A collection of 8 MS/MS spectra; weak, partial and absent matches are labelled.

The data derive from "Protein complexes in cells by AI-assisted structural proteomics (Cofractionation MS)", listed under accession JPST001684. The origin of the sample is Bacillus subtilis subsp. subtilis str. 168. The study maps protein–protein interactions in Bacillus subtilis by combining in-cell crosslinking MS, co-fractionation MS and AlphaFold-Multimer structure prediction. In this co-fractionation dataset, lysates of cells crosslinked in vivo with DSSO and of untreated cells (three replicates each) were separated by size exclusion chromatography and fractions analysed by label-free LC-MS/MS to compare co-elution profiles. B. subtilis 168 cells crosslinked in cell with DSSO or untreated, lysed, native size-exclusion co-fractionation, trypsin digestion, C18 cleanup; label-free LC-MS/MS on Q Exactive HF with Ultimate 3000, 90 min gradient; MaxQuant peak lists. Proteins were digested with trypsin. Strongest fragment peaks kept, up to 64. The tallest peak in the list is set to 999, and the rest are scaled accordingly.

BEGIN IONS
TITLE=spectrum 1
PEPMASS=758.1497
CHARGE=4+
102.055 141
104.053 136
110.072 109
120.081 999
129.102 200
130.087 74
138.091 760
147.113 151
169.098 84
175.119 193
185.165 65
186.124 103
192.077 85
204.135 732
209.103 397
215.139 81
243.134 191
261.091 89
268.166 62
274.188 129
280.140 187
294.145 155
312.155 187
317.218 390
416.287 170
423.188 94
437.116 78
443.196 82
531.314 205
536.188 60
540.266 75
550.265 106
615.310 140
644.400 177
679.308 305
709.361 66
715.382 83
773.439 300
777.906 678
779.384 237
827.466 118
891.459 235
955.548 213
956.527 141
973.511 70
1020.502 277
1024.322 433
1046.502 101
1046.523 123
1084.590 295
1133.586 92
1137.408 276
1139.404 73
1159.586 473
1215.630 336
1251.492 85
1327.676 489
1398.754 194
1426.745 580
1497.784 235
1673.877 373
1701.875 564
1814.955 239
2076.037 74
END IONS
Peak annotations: -
ID: not identified

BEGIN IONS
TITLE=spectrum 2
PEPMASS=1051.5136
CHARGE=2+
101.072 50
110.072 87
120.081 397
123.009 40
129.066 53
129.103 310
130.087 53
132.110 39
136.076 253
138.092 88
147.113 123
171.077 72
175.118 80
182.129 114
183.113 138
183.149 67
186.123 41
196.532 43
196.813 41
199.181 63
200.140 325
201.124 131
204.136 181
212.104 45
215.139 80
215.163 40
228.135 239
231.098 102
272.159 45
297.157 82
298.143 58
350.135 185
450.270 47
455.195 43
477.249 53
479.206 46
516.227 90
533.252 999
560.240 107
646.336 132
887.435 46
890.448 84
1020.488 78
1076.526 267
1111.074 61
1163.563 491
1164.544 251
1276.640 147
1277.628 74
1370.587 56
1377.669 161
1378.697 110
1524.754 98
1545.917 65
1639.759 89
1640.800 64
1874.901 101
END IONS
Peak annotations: -
ID: none found

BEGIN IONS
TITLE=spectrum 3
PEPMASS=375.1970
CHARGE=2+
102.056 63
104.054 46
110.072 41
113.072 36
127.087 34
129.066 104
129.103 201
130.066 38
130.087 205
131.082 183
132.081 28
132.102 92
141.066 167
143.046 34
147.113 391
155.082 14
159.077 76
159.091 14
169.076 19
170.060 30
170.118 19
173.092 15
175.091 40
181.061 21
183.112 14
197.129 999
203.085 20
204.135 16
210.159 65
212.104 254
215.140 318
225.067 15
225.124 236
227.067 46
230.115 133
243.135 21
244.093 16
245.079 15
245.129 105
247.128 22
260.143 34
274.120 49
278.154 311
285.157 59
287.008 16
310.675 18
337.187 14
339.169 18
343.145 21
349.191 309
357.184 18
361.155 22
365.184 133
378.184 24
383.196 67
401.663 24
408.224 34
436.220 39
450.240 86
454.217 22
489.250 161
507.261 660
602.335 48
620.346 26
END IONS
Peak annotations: 147.113 y(1); 278.154 y(2); 349.191 y(3); 450.240 y(4); 507.261 y(5); 620.346 y(6); 310.675 y(6)++; 243.135 b(2); 129.103 y(1)-H2O; 130.087 y(1)-NH3; 260.143 y(2)-H2O; 489.250 y(5)-H2O; 245.129 y(5)-H2O++; 602.335 y(6)-H2O; 225.124 b(2)-H2O; 383.196 b(4)-H2O; 102.056 a(1); 215.140 a(2); 131.082 GT-CO internal; 141.066 GT-H2O internal; 155.082 TA-H2O internal; 159.077 GT internal; 173.092 TA internal; 175.091 AM-CO internal; 203.085 AM internal; 212.104 GTA-H2O internal; 230.115 GTA internal; 361.155 GTAM internal; 104.054 imm(M)
ID: ELGTAMK
Confidence in the match: firm, 98%
Other candidates: nothing close
Modified residues: none
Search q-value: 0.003
Source protein: Pyridoxal 5'-phosphate synthase subunit PdxS (pdxS, P37527)
Species: Bacillus subtilis
Stretches of unproven order: none

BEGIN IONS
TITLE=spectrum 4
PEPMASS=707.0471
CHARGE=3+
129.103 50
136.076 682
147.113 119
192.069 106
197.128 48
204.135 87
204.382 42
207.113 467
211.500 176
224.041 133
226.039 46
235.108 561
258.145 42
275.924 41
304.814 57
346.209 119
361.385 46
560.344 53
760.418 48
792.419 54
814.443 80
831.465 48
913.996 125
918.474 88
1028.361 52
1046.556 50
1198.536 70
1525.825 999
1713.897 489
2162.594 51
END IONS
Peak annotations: -
ID: unassigned

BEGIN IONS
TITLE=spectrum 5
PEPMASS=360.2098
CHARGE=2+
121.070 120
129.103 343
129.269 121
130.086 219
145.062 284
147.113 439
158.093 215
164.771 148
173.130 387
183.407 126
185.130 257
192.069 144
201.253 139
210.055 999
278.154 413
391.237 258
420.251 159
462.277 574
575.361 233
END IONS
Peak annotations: 147.113 y(1); 278.154 y(2); 391.237 y(3); 462.277 y(4); 575.361 y(5); 145.062 b(2); 129.103 y(1)-H2O; 130.086 y(1)-NH3; 185.130 IA internal
ID: GSIALMK
Confidence in the match: good, 95%
Other candidates: nothing close
Modified residues: none
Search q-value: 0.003
Source protein: Uncharacterized protein YeaC (yeaC, P94474)
Species: Bacillus subtilis
Stretches of unproven order: G1-S2

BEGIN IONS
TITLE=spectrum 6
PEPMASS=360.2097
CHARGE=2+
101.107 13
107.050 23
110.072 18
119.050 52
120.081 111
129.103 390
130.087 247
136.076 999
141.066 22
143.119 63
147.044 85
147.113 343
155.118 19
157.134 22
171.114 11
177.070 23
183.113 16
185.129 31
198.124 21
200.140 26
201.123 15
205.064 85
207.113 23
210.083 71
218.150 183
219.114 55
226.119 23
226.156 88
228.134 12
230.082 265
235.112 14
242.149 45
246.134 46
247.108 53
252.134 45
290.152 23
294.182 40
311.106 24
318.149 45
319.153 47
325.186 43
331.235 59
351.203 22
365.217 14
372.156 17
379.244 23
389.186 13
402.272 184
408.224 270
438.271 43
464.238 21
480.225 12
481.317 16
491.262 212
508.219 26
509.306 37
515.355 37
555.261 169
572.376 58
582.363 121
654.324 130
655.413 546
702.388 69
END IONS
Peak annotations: 147.113 y(1); 218.150 y(2); 331.235 y(3); 402.272 y(4); 515.355 y(5); 572.376 y(6); 205.064 b(2); 318.149 b(3); 389.186 b(4); 129.103 y(1)-H2O; 130.087 y(1)-NH3; 200.140 y(2)-H2O; 201.123 y(2)-NH3; 141.066 b(2)-CH4SO; 325.186 b(4)-CH4SO; 438.271 b(5)-CH4SO; 509.306 b(6)-CH4SO; 177.070 a(2); 290.152 a(3); 351.203 parent-H2O++; 242.149 GIA internal; 101.107 imm(K)
ID: M(+15.99)GIALAK
Confidence in the match: firm, 98%
Other candidates: nothing close
Modified residues: oxidation on M1
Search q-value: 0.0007
Source protein: Elongation factor G (fusA, P80868)
Species: Bacillus subtilis
Stretches of unproven order: none

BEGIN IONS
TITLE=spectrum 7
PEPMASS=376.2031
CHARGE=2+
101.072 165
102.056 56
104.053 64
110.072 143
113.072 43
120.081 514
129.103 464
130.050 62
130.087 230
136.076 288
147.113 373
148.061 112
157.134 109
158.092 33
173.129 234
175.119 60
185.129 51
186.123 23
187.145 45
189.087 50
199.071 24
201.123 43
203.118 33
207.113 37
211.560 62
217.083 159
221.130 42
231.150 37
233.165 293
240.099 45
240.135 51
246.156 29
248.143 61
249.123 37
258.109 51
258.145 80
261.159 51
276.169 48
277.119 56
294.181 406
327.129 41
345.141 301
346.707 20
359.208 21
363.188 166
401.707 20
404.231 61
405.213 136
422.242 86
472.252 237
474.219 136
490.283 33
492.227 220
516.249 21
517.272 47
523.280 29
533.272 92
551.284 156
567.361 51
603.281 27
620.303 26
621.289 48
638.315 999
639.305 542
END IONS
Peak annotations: -
ID: not identified

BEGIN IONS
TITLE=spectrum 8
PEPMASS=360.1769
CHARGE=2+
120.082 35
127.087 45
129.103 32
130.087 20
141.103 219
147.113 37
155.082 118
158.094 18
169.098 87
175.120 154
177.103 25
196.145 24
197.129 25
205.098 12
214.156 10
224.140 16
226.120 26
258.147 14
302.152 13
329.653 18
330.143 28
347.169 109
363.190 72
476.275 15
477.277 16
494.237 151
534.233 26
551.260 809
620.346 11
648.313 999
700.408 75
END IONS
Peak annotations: 175.120 y(1); 347.169 y(3); 494.237 y(4); 551.260 y(5); 648.313 y(6); 169.098 b(2); 226.120 b(3); 158.094 y(1)-NH3; 330.143 y(3)-NH3; 534.233 y(5)-NH3; 141.103 a(2); 127.087 PG-CO internal; 155.082 PG internal; 177.103 GF-CO internal; 205.098 GF internal; 302.152 PGF internal; 120.082 imm(F)
ID: APGFGDR
Confidence in the match: good, 95%
Other candidates: nothing close
Modified residues: none
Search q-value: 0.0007
Source protein: Chaperonin GroEL (groEL, P28598)
Species: Bacillus subtilis
Stretches of unproven order: G5-D6